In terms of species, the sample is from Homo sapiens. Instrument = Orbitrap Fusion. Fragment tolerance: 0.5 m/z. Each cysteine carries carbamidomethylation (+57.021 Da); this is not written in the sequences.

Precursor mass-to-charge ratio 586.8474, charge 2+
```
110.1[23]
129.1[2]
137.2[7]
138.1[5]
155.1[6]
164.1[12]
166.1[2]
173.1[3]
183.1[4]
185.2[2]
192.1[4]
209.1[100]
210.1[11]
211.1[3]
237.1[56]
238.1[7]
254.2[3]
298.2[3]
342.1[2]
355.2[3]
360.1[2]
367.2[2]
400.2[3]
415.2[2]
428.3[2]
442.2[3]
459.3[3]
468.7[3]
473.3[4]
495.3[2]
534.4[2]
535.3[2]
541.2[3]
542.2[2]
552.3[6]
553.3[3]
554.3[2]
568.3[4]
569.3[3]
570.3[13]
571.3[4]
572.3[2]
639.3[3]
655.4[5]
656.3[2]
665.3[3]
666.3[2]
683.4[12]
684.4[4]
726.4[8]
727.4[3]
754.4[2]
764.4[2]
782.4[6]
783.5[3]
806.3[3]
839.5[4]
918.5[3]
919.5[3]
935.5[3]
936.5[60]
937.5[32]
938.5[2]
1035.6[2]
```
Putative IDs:
1) HVPLSGSQIVK(+8.01) (confidence 99%)
Elemental formula: C46[13C]6H89N13[15N]2O15; Mass error: -0.2 ppm; Intensity explained: 59%; Backbone bonds with an ion: 8 of 10; Protein: DNA-directed RNA polymerase I subunit RPA34 (POLR1G, O15446); Position in protein: 60-70; Neutral mass: 1171.680 Da
Peak annotations: 155.1 y_1, 254.2 y_2, 367.2 y_3, 495.3 y_4, 639.3 y_6, 726.4 y_7, 839.5 y_8, 936.5 y_9, 237.1 b_2, 534.4 b_5, 806.3 b_8, 137.2 y_1-H2O, 918.5 y_9-H2O, 209.1 a_2, 727.4 y_7 M+1, 937.5 y_9 M+1